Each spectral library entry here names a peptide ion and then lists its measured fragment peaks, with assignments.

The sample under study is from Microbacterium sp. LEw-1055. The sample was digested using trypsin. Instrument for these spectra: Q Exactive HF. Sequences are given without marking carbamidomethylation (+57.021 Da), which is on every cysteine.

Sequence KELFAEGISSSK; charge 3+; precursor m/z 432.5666
98.984,1000 / 102.055,871 = Imm-E / 120.081,983 = Imm-F / 129.102,594 = y1-18
130.086,168 = y1-17 / 143.117,443 / 147.113,287 = y1 / 155.119,147
175.119,458 / 213.386,548 / 234.146,249 = y2 / 258.145,231 = b2
262.150,158 / 321.178,235 = y3 / 408.208,785 = y4 / 448.230,252
518.298,160 = b4 / 561.318,149 / 1318.953,163
Conf.: 0.99

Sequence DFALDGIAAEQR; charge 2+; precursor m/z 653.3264
110.072,86 / 120.081,277 = Imm-F / 157.133,71 / 158.093,67 = y1-17
175.119,375 = y1 / 235.108,1000 = a2 / 263.103,948 = b2 / 286.146,100
302.484,78 / 303.176,255 = y2 / 334.139,462 = b3 / 432.220,75 = y3
503.254,112 = y4 / 574.293,367 = y5 / 744.397,425 = y7 / 859.422,319 = y8
972.508,222 = y9
Conf.: 0.99

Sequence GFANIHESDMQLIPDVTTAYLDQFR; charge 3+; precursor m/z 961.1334
205.097,81 = b2 / 213.087,790 = PD internal / 284.159,77 / 305.163,49 = y2-17
312.155,260 = b6-17^2 / 395.194,58 / 450.245,417 = y3 / 565.266,56 = y4
640.314,58 = b6 / 678.354,50 = y5 / 730.343,54 / 769.363,67 = b7
841.409,234 = y6 / 912.453,82 = y7 / 955.387,49 / 971.425,200 = b9
1013.496,172 = y8 / 1026.450,56 / 1102.464,185 = b10 / 1114.551,229 = y9
1213.591,170 / 1214.631,83 / 1230.515,349 = b11 / 1343.597,243 = b12
1425.702,1000 = y12 / 1456.692,58 = b13
Conf.: 0.99